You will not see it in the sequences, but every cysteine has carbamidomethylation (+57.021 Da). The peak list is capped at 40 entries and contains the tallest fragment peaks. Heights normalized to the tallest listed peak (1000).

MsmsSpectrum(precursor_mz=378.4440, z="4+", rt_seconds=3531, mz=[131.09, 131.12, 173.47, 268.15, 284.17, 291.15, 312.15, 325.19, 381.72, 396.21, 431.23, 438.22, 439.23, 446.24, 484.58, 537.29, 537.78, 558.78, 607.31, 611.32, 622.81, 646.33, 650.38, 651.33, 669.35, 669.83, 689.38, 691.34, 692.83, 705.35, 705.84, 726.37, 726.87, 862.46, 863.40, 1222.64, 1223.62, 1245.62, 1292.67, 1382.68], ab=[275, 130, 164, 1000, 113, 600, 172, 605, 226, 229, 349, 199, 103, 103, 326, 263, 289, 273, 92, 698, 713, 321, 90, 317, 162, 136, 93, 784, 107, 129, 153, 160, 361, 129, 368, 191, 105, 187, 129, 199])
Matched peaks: 284.17 (y2); 131.09 (z1); 268.15 (z2); 396.21 (z3); 325.19 (z5^2); 431.23 (z7^2); 537.78 (z9^2); 611.32 (z10^2); 131.12 (c1); 291.15 (c2); 438.22 (c3); 537.29 (c4); 651.33 (c5); 863.40 (c7); 558.78 (c9^2); 622.81 (c10^2); 691.34 (c11^2); 650.38 (z5+H); 862.46 (z7+H)
Top candidate: ICFVNDPRPQHK [confident]
Mods: only the fixed ones
Molecular formula: C66H103N21O18S
Precursor mass error: -2.8 ppm
Measured neutral mass: 1509.747 Da
Order taken from the database: D6-P7, R8-P9

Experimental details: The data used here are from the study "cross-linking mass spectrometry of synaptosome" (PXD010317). The biological material was derived from Mus musculus. Conditions of this sample: run type: fraction series; strain: C57BL/6; material: hippocampus; extract: synaptosome fraction; treatment: DSSO cross-linking; fraction: SCX fraction 19. Proteolysis: trypsin. The instrument was LTQ Orbitrap Elite, and the fragmentation method was ETD.